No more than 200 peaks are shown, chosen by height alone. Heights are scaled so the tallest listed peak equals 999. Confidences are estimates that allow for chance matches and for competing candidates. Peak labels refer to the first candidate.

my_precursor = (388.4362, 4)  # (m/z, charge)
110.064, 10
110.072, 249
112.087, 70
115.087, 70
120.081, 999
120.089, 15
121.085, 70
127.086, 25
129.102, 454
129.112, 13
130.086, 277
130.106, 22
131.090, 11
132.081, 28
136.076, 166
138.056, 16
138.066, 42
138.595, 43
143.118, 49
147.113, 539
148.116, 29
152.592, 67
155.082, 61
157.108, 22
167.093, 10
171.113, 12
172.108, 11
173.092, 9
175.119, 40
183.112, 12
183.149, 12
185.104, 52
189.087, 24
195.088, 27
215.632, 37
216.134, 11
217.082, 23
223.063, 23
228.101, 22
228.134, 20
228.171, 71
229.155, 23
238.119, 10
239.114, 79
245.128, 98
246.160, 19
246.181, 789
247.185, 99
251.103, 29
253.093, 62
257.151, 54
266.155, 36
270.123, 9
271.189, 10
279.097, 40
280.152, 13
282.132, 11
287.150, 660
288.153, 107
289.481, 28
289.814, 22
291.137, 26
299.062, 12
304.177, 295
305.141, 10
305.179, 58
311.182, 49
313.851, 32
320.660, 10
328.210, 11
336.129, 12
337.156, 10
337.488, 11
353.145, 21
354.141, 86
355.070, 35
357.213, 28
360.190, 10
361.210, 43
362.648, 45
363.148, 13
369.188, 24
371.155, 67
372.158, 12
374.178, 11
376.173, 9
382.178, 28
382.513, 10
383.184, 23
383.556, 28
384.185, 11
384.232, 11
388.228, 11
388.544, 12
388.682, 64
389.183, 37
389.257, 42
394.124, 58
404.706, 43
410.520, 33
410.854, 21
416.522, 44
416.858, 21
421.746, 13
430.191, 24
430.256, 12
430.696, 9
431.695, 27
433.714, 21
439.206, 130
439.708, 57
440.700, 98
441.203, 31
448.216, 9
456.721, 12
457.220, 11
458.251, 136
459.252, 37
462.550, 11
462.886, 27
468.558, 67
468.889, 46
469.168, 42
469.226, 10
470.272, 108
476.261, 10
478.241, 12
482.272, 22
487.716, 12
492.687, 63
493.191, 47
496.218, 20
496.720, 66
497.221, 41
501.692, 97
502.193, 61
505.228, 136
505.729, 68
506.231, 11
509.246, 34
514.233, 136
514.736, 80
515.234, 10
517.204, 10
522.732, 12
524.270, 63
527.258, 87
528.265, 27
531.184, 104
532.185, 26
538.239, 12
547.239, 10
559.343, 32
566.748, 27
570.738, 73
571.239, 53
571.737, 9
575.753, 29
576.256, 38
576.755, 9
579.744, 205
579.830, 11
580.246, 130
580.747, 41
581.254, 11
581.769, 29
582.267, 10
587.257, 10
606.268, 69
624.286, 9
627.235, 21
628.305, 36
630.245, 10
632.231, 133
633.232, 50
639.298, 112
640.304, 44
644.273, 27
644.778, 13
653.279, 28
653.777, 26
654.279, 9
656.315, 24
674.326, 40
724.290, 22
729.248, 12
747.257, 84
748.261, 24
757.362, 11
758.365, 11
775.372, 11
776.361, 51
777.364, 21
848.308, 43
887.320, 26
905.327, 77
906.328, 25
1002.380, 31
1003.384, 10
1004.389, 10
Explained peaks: 110.072 H immonium | 112.087 R-NH3 immonium | 120.081 F immonium | 121.085 F immonium+i | 127.086 int. PG-CO | 129.102 y1-H2O | 129.112 R immonium | 130.086 y1-NH3 | 130.106 y1-H2O+i | 131.090 y1-NH3+i | 136.076 Y immonium | 147.113 y1 | 148.116 y1+i | 152.592 b2(2+) | 155.082 int. PG | 189.087 int. TD-CO | 217.082 int. TD | 228.171 y2-H2O | 229.155 y2-NH3 | 239.114 int. TH | 246.181 y2 | 247.185 y2+i | 251.103 int. DY-CO | 253.093 int. HD | 279.097 int. DY | 280.152 b5(2+) | 287.150 b2-NH3 | 288.153 b2-NH3+i | 304.177 b2 | 305.179 b2+i | 311.182 int. RPG | 336.129 int. DTH-H2O | 354.141 int. DTH | 361.210 y3 | 371.155 int. PGTD | 372.158 int. PGTD+i | 394.124 int. DYD | 416.522 y11(3+) | 416.858 y11(3+)+i | 430.256 a4 | 439.206 y7(2+) | 439.708 y7(2+)+i | 456.721 b8(2+) | 457.220 b8(2+)+i | 458.251 b4 | 459.252 b4+i | 468.558 y12(3+) | 468.889 y12(3+)+i | 469.168 int. DTHD | 469.226 y12(3+)+2i | 487.716 y8-H2O(2+) | 493.191 int. DYDV | 496.720 y8(2+) | 497.221 y8(2+)+i | 505.228 b9-H2O(2+) | 505.729 b9-H2O(2+)+i | 506.231 b9-H2O(2+)+2i | 514.233 b9(2+) | 514.736 b9(2+)+i | 515.234 b9(2+)+2i | 517.204 int. THDY | 524.270 y4 | 531.184 int. HDYD | 532.185 int. HDYD+i | 538.239 y9-H2O(2+) | 547.239 y9(2+) | 566.748 y10-H2O(2+) | 575.753 y10(2+) | 576.256 y10(2+)+i | 576.755 y10(2+)+2i | 587.257 b10-NH3(2+) | 624.286 y11(2+) | 639.298 y5 | 640.304 y5+i | 644.273 b11-H2O(2+) | 644.778 b11-H2O(2+)+i | 653.279 b11(2+) | 653.777 b11(2+)+i | 654.279 b11(2+)+2i | 656.315 b6-H2O | 674.326 b6 | 757.362 b7-H2O | 758.365 b7-H2O+i | 775.372 b7 | 776.361 y6 | 777.364 y6+i
Matches:
1. FRPGTDTHDYDVK, probability 99%
Modified residues: none | Elemental formula: C68H99N19O23 | Calculated mass: 1549.7161 Da | Precursor mass error: -0.3 ppm | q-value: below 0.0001 | Protein: Translation initiation factor IF-3 (infC, A0A533IBQ6) | Position in protein: 102-114 | Taxon: Paracoccus denitrificans | Observed mass: 1549.716 Da | Order taken from the database: none

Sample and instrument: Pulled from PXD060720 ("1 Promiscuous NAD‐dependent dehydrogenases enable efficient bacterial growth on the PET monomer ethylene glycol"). The biological source of the sample is Paracoccus denitrificans SD1. The sample: material: cells. Proteolysis was carried out with trypsin. Mass spectrometer Orbitrap Exploris 480, fragmentation HCD.